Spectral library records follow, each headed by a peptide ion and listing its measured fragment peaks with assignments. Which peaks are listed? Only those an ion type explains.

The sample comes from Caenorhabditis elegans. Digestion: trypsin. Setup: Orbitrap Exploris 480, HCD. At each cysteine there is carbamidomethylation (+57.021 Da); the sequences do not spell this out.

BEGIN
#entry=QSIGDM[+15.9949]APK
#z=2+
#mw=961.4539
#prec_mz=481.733
# m/e|norm. int. %|assignment
129.10|19|y1-H2O
130.09|9|y1-NH3
147.11|17|y1
173.13|7|int. SI-CO
188.10|12|a2
198.09|21|b2-H2O
199.07|6|b2-NH3
201.12|5|int. SI
216.10|12|b2
226.15|11|y2-H2O
244.16|63|y2
311.17|7|b3-H2O
315.20|12|y3
320.09|6|int. GDM[+15.9949]
374.19|11|y7++
391.13|3|int. GDM[+15.9949]A
462.24|19|y4
472.73|60|precursor-H2O++
513.26|4|y5-CH4SO
570.28|31|y6-CH4SO
577.27|17|y5
630.25|9|b6-H2O
634.28|100|y6
683.37|12|y7-CH4SO
701.29|12|b7-H2O
747.37|24|y7
770.40|6|y8-CH4SO
816.39|5|y8-H2O
834.40|12|y8
END
Certainty: 99%